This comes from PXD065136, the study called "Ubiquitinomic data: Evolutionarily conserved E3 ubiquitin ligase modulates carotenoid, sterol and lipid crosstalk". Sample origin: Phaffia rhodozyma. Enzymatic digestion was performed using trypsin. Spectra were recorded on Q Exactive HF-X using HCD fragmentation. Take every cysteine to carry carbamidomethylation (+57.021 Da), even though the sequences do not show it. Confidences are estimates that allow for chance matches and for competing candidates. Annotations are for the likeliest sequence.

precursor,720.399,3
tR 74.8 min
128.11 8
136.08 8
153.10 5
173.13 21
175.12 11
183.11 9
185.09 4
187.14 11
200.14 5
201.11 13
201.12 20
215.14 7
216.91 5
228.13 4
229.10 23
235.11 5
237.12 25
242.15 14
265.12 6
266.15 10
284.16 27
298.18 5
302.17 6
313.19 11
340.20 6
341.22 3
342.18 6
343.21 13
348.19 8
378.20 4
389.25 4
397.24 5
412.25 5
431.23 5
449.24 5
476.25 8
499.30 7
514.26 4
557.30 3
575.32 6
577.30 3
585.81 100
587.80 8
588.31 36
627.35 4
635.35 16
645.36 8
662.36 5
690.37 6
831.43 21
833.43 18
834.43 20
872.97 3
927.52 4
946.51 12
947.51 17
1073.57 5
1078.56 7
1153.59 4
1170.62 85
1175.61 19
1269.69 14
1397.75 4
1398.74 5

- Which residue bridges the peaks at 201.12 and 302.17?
  Delta = 101.05; match: threonine (T) (residue mass 101.05).

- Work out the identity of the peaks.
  [(136.08, "immonium Y"), (173.13, "a2"), (175.12, "y1"), (183.11, "b2-18"), (187.14, "int TL-28"), (200.14, "int QV-28"), (201.12, "b2"), (215.14, "int TL"), (228.13, "int QV"), (235.11, "int YA"), (242.15, "int LQ"), (284.16, "b3-18"), (302.17, "b3"), (313.19, "int ALQ"), (340.20, "int PK[GG]"), (341.22, "int LQV"), (348.19, "int LYA"), (378.20, "int TLY"), (389.25, "y3"), (397.24, "b4-18"), (412.25, "int ALQV"), (449.24, "int TLYA"), (476.25, "int YALQ"), (499.30, "y4-18"), (577.30, "y9-17^2+"), (585.81, "y9^2+"), (635.35, "y10^2+"), (645.36, "y5"), (690.37, "y11-18^2+"), (831.43, "y7"), (872.97, "y14^2+"), (1073.57, "y8"), (1153.59, "y9-17"), (1170.62, "y9"), (1269.69, "y10"), (1397.75, "y11"), (1398.74, "y11 isotope")]

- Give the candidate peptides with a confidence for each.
  VTTLYALQVPK[GG]GEQQTLR
Match confidence: 0.99

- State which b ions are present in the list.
  b2 and b3.

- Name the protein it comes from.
  Clavaminate synthase-like protein (A0A0F7SP63), residues 168 to 185; number of other genes with the same peptide: 1.

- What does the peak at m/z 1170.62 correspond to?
  At m/z 1170.62: y9, corresponding to the last 9 residues (PKGEQQTLR), charge 1+.

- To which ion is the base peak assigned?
  m/z: 585.81 | Ion: y9^2+ | Description: the last 9 residues (PKGEQQTLR), charge 2+